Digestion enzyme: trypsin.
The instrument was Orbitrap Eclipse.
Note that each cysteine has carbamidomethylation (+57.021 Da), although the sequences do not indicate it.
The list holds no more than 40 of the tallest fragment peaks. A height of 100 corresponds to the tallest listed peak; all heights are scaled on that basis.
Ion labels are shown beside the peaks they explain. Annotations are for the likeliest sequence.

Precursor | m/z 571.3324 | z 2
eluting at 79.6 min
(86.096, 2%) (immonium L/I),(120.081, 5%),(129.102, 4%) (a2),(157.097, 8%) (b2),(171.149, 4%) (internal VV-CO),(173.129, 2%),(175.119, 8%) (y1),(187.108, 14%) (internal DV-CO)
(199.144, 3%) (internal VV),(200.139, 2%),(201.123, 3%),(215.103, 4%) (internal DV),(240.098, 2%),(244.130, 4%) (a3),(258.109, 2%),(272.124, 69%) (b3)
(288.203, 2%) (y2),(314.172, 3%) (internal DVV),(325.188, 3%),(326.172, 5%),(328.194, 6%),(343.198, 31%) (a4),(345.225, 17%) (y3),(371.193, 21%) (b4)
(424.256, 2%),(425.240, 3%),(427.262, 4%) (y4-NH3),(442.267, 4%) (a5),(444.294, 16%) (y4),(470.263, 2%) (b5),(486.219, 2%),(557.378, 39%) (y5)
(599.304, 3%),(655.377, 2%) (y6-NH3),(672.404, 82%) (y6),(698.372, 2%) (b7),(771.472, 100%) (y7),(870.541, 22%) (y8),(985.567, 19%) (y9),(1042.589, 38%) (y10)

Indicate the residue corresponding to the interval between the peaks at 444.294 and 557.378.
A residue mass of 113.084, that of leucine or isoleucine (L/I), matches the observed gap of 113.084.

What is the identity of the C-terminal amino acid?
The residue is arginine (R).

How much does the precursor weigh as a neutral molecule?
It is 1140.650 Da, since (m/z − 1.00728) × 2 gives that value.

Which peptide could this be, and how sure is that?
VGDVVDLVGLR [near certain, 99%]

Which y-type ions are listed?
y1, y2, y3, y4, y5, y6, y7, y8, y9 and y10.

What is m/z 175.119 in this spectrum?
The ion at m/z 175.119 is y1, corresponding to the last residue (R), charge 1+.

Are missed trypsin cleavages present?
No missed cleavages.

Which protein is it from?
Elongation factor Tu, chloroplastic (tufA, O24310, Pisum sativum), residues 328 to 338; number of other genes with the same peptide: 1.